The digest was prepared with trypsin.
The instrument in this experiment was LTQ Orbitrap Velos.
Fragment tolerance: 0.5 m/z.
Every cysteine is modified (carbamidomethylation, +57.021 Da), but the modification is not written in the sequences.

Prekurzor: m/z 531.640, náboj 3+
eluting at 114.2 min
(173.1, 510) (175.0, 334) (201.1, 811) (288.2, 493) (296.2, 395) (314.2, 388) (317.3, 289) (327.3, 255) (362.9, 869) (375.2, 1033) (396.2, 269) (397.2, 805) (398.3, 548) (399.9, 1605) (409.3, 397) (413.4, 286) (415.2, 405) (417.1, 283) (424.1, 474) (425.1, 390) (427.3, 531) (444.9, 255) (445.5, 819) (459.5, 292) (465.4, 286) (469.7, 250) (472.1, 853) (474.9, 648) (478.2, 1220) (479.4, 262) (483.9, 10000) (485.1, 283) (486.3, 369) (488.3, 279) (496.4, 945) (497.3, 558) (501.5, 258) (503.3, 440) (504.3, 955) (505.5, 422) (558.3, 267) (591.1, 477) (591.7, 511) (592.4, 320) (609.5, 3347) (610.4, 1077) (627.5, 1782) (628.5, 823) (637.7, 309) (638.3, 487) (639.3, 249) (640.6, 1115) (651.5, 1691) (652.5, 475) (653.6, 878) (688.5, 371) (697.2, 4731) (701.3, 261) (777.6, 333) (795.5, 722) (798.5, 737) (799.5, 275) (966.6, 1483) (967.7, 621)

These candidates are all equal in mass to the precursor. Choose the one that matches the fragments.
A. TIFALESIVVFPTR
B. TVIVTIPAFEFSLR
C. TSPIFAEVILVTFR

Answer: B
Matched b and y ions stand at 2 for A, 16 for B and 3 for C.

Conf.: 99%
Fragment annotation: 288.2 [y2] | 375.2 [y3] | 651.5 [y5] | 798.5 [y6] | 399.9 [y6²⁺] | 966.6 [y8] | 483.9 [y8²⁺] | 591.1 [y10²⁺] | 640.6 [y11²⁺] | 697.2 [y12²⁺] | 201.1 [b2] | 314.2 [b3] | 413.4 [b4] | 627.5 [b6] | 362.9 [b7²⁺] | 795.5 [b8] | 472.1 [b9²⁺] | 653.6 [b12²⁺] | 504.3 [y4-H2O] | 496.4 [b5-H2O] | 609.5 [b6-H2O] | 777.6 [b8-H2O] | 610.4 [b6-H2O+i] | 628.5 [b6+i] | 652.5 [y5+i] | 799.5 [y6+i] | 967.7 [y8+i]